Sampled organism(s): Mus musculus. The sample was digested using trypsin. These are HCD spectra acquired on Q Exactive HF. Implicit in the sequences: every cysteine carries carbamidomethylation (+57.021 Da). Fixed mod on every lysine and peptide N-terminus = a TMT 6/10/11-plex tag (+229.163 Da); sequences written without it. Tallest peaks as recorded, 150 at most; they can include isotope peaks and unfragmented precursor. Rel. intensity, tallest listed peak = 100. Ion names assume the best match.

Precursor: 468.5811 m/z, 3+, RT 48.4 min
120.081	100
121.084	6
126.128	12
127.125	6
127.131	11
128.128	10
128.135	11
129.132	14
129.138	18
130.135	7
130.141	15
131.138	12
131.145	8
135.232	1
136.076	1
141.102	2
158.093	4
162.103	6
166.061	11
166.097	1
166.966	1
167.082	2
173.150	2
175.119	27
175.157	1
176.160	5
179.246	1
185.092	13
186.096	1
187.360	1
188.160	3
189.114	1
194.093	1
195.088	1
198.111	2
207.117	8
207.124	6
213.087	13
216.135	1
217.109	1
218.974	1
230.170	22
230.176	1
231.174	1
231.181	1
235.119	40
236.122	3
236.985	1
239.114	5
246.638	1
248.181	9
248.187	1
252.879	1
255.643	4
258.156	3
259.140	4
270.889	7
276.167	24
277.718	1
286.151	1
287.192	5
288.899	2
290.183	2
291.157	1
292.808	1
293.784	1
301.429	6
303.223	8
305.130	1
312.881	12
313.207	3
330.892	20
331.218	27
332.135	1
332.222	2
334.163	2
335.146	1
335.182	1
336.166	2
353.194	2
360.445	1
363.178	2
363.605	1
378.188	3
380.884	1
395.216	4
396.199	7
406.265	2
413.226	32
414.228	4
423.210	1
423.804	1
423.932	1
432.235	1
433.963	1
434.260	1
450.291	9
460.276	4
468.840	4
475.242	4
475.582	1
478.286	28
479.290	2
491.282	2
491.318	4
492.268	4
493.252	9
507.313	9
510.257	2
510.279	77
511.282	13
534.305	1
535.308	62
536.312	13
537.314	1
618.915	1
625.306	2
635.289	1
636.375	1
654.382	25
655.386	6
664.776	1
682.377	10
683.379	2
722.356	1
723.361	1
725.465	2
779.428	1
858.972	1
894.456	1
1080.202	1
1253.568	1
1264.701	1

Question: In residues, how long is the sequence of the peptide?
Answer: It contains 10 residues.

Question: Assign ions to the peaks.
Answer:
immonium F	120.08
y4	510.28
b3	535.31
internal PH	235.12
y3	413.23
b2	478.29
b1	331.22
y1	175.12
a4	654.38
y2	276.17
intact tag	230.17
reporter ion	129.14
reporter ion	130.14
reporter ion	129.13
y4 M+1	511.28
internal PD-CO	185.09
internal PD	213.09
b3 M+1	536.31
reporter ion	131.14
reporter ion	126.13
reporter ion	128.14
reporter ion	127.13
reporter ion	128.13
b4	682.38
a3	507.31
y4-NH3	493.25
a2	450.29
a1	303.22
reporter ion	131.15
y3(2+)	207.12
reporter ion	130.14
y3-NH3	396.20
reporter ion	127.13
immonium F M+1	121.08
a4 M+1	655.39
internal PH-CO	207.12
internal HT	239.11
y2-NH3	259.14
y4(2+)	255.64
y1-NH3	158.09
y3-H2O	395.22
b2-H2O	460.28
y3 M+1	414.23
y4-H2O	492.27
y2-H2O	258.16
internal PH M+1	236.12
y3-H2O(2+)	198.11
y5	625.31
internal PHT	336.17
b4 M+1	683.38
b2 M+1	479.29
b1 M+1	332.22
y4-H2O(2+)	246.64
y6	722.36
intact tag M+1	231.17
b6	894.46
y6 M+1	723.36
b5	779.43
b3 M+2	537.31
internal PD-CO M+1	186.10

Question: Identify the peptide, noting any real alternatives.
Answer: TFGFPDPHTR
Match probability: 99%
Alternative assignments: none close

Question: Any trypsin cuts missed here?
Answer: No.

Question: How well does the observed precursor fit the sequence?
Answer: Referenced to the computed m/z of 468.5805, the error is +1.3 ppm.